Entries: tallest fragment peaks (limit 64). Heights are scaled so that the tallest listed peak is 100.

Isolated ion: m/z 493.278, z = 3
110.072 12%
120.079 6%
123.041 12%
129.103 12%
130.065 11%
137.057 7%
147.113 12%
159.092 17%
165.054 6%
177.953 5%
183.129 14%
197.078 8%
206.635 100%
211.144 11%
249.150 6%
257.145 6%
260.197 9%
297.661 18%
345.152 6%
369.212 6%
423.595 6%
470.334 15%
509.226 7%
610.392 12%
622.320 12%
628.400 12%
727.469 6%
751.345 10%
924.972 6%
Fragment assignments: y1 +K (147.113), y2 +I (260.197), y4 +PL (470.334), y6 +GT (628.400), y7 +V (727.469), b5 (509.226), b7 +LE (751.345), y1-H2O (129.103), y6-H2O (610.392), GTPL internal (369.212), H immonium (110.072), W immonium (159.092)
ID: GGAHWLEVGTPLIK
Confidence in the match: 0.99
Formula: C69H108N18O18 | Intensity explained: 35% | Cleavages seen: 6 of 13 | Precursor neutral mass: 1476.812 Da

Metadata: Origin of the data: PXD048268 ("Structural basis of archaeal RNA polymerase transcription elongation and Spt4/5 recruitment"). The sample was prepared from Pyrococcus furiosus. Recorded for this sample: strain: HisOnly; material: His-tag affinity eluate from cell lysate; genotype: plasmid expressing 6xHis-tag only; treatment: pulldown bait: His-tag only (control); time: 12 hours growth; medium: half-strength SME with yeast extract, peptone, pyruvate; setting: 95 °C, anaerobic. The protease here was trypsin. The mass spectrometer used for acquisition was Q Exactive HF.